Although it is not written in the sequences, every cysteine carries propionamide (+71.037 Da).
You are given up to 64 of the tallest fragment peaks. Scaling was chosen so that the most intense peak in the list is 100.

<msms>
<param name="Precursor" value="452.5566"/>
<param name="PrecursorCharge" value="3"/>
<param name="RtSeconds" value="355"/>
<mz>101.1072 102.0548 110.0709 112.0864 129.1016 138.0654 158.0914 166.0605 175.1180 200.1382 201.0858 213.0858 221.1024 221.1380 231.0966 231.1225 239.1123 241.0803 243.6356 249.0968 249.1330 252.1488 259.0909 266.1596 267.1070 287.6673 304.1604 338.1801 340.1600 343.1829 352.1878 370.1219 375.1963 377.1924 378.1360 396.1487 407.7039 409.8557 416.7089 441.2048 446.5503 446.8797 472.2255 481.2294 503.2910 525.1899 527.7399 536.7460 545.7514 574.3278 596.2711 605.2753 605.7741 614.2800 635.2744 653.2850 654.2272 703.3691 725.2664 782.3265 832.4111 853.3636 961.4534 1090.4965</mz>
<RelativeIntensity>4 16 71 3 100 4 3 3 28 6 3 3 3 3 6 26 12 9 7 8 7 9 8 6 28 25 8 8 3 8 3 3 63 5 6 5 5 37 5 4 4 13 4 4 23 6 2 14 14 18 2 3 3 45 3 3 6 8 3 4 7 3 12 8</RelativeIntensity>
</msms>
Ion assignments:
| m/z | ion |
|---|---|
| 101.1072 | a1 |
| 102.0548 | immonium E |
| 110.0709 | immonium H |
| 112.0864 | immonium R-NH3 |
| 158.0914 | y1-NH3 |
| 175.1180 | y1 |
| 200.1382 | internal-AK |
| 201.0858 | internal-EA |
| 231.0966 | internal-EE-CO |
| 239.1123 | internal-HE-CO |
| 241.0803 | internal-EE-H2O |
| 243.6356 | y4-NH3++ |
| 249.0968 | internal-HE-H2O |
| 249.1330 | b2-NH3 |
| 252.1488 | y4++ |
| 259.0909 | internal-EE |
| 266.1596 | b2 |
| 267.1070 | internal-HE |
| 287.6673 | y5++ |
| 304.1604 | y2 |
| 343.1829 | y6-H2O++ |
| 352.1878 | y6++ |
| 375.1963 | y3 |
| 377.1924 | b3-H2O |
| 378.1360 | internal-HEE-H2O |
| 396.1487 | internal-HEE |
| 407.7039 | y7-H2O++ |
| 409.8557 | y10+++ |
| 416.7089 | y7++ |
| 446.5503 | parent-H2O+++ |
| 446.8797 | parent-NH3+++ |
| 472.2255 | y8-H2O++ |
| 481.2294 | y8++ |
| 503.2910 | y4 |
| 525.1899 | internal-HEEE |
| 536.7460 | y9-H2O++ |
| 545.7514 | y9++ |
| 574.3278 | y5 |
| 605.2753 | y10-H2O++ |
| 605.7741 | y10-H2O++ isotope |
| 614.2800 | y10++ |
| 635.2744 | b5-H2O |
| 653.2850 | b5 |
| 703.3691 | y6 |
| 782.3265 | b6 |
| 832.4111 | y7 |
| 853.3636 | b7 |
| 961.4534 | y8 |
| 1090.4965 | y9 |
Proposed sequence: KHEEEEAKAER
Conf.: 0.99
Modified residues: none | Calculated mass: 1354.6477 Da | Mass error: +0.2 ppm | Protein match: Proteasome subunit alpha type-4 (PSMA4, P25789) | Position in protein: 239-249 | Taxon: Homo sapiens

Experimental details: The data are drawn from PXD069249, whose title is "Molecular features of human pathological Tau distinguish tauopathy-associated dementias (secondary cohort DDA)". The sample is from Homo sapiens. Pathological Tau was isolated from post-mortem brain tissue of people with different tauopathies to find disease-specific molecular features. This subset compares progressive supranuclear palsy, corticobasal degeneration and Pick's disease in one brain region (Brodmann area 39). Conditions of this sample: material: brain tissue, Brodmann area 39; extract: sarkosyl-insoluble fraction; clinical group: Pick's disease. The digestion used trypsin. Recorded with HCD fragmentation (instrument: Q Exactive HF).